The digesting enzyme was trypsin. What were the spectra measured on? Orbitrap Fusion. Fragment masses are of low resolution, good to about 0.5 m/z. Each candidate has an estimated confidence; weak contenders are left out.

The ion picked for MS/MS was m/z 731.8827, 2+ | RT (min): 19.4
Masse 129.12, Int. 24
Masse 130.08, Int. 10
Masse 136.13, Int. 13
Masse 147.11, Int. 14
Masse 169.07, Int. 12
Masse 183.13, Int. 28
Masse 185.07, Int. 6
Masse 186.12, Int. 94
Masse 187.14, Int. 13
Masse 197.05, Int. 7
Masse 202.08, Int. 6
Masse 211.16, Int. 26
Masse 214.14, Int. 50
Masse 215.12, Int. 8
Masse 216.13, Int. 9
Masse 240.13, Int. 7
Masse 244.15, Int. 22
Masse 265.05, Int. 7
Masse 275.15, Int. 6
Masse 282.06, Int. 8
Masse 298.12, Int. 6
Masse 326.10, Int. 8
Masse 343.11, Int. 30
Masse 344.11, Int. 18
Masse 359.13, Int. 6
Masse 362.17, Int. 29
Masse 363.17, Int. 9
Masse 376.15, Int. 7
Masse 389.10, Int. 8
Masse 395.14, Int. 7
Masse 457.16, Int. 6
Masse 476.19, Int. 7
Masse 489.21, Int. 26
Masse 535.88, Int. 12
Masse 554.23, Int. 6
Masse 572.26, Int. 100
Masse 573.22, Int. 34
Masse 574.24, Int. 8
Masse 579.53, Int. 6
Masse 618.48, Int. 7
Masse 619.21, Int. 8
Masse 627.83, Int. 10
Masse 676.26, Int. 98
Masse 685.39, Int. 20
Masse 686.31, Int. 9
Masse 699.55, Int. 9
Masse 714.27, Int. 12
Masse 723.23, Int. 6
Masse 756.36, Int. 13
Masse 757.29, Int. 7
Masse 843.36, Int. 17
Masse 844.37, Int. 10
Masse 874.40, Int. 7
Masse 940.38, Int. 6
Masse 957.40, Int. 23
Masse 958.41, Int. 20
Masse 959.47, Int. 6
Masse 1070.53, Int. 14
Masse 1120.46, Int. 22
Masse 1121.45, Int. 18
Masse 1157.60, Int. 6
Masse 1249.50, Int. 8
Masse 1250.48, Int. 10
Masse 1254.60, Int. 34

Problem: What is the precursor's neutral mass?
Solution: By the relation M = (m/z − 1.00728) × 2, M is 1461.751 Da.

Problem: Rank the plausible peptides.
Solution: {"NVEYNSALPISQK": 0.99}

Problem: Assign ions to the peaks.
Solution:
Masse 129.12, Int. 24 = y1-H2O
Masse 130.08, Int. 10 = ?
Masse 136.13, Int. 13 = immonium Y
Masse 147.11, Int. 14 = y1
Masse 169.07, Int. 12 = ?
Masse 183.13, Int. 28 = ?
Masse 185.07, Int. 6 = ?
Masse 186.12, Int. 94 = a2
Masse 187.14, Int. 13 = ?
Masse 197.05, Int. 7 = b2-NH3
Masse 202.08, Int. 6 = ?
Masse 211.16, Int. 26 = ?
Masse 214.14, Int. 50 = b2
Masse 215.12, Int. 8 = ?
Masse 216.13, Int. 9 = ?
Masse 240.13, Int. 7 = ?
Masse 244.15, Int. 22 = ?
Masse 265.05, Int. 7 = ?
Masse 275.15, Int. 6 = y2
Masse 282.06, Int. 8 = ?
Masse 298.12, Int. 6 = ?
Masse 326.10, Int. 8 = b3-NH3
Masse 343.11, Int. 30 = b3
Masse 344.11, Int. 18 = ?
Masse 359.13, Int. 6 = ?
Masse 362.17, Int. 29 = y3
Masse 363.17, Int. 9 = y3 isotope
Masse 376.15, Int. 7 = ?
Masse 389.10, Int. 8 = ?
Masse 395.14, Int. 7 = ?
Masse 457.16, Int. 6 = y4-H2O
Masse 476.19, Int. 7 = ?
Masse 489.21, Int. 26 = b4-NH3
Masse 535.88, Int. 12 = ?
Masse 554.23, Int. 6 = y5-H2O
Masse 572.26, Int. 100 = y5
Masse 573.22, Int. 34 = y5 isotope
Masse 574.24, Int. 8 = ?
Masse 579.53, Int. 6 = ?
Masse 618.48, Int. 7 = ?
Masse 619.21, Int. 8 = ?
Masse 627.83, Int. 10 = ?
Masse 676.26, Int. 98 = ?
Masse 685.39, Int. 20 = y6
Masse 686.31, Int. 9 = y6 isotope
Masse 699.55, Int. 9 = ?
Masse 714.27, Int. 12 = ?
Masse 723.23, Int. 6 = ?
Masse 756.36, Int. 13 = y7
Masse 757.29, Int. 7 = y7 isotope
Masse 843.36, Int. 17 = y8
Masse 844.37, Int. 10 = y8 isotope
Masse 874.40, Int. 7 = b8-NH3
Masse 940.38, Int. 6 = y9-NH3
Masse 957.40, Int. 23 = y9
Masse 958.41, Int. 20 = ?
Masse 959.47, Int. 6 = ?
Masse 1070.53, Int. 14 = ?
Masse 1120.46, Int. 22 = y10
Masse 1121.45, Int. 18 = y10 isotope
Masse 1157.60, Int. 6 = ?
Masse 1249.50, Int. 8 = y11
Masse 1250.48, Int. 10 = ?
Masse 1254.60, Int. 34 = ?